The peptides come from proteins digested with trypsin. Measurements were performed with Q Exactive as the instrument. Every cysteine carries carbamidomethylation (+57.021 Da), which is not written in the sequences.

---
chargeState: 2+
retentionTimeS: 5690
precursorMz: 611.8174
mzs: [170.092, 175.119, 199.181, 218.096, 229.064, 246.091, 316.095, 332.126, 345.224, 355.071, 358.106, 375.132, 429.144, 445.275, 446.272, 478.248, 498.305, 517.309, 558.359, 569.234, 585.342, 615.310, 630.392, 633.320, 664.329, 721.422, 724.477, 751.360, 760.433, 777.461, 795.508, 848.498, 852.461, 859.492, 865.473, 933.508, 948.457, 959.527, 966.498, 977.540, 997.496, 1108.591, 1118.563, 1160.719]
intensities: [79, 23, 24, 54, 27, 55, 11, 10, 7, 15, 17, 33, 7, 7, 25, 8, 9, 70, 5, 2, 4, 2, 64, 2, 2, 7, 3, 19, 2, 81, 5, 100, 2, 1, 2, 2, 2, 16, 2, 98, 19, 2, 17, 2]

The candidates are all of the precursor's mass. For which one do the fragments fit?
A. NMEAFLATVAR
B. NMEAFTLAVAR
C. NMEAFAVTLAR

A, namely NMEAFLATVAR. b and y ions matched in the spectrum: 11 for A, 9 for B and 8 for C.

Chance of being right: 0.99
Annotated peaks:
175.119: y1+ +R
345.224: y3+ +VA
446.272: y4+ +T
517.309: y5+ +A
630.392: y6+ +L
777.461: y7+ +F
848.498: y8+ +A
977.540: y9+ +E
1108.591: y10+ +M
246.091: b2+ +NM
375.132: b3+ +E
760.433: y7-NH3+
959.527: y9-H2O+
229.064: b2-NH3+
358.106: b3-NH3+
429.144: b4-NH3+
218.096: a2+
332.126: internal MEA
Likely co-fragmented peptide: ILFVSWTTEK, 2+, precursor 612.34. Ions: y4+ 478.248, y5+ 664.329, y6+ 751.360, y8+ 997.496